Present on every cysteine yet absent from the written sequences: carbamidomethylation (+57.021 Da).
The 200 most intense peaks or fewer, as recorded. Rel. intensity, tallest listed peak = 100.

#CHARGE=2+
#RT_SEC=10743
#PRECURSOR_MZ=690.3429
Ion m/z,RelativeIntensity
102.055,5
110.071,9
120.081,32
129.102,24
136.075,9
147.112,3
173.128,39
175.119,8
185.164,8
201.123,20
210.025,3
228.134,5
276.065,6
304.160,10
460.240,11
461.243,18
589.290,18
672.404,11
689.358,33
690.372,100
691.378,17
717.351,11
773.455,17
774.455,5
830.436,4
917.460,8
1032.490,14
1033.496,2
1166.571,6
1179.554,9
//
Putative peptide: SLFDSIQGLDER
Posterior probability: 0.99
PTMs: none
Monoisotopic mass: 1378.6729 Da
Precursor error: -1.2 ppm
Intensity explained: 39%
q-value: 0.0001
From protein: Glycosyl transferase, group 2 family protein (PP_1792, Q88LY4)
Residues: 683-694
Observed mass: 1378.671 Da
Ions assigned:
175.119: y1 +R
304.160: y2 +E
589.290: y5 +GLD
717.351: y6 +Q
830.436: y7 +I
917.460: y8 +S
1032.490: y9 +D
1179.554: y10 +F
201.123: b2 +SL
173.128: a2
102.055: imm E
120.081: imm F
1033.496: y9 isotope

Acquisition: The sample was prepared from Pseudomonas putida KT2440. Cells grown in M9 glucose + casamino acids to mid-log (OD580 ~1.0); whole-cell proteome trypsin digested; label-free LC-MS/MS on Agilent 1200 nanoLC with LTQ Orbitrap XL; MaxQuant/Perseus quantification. The sample: strain: PaW85 (KT2440 isogenic); material: whole cells; genotype: truA deletion; medium: M9 glucose + casamino acids; time: mid-log phase. Enzyme used for proteolysis: trypsin. Spectra from LTQ Orbitrap XL.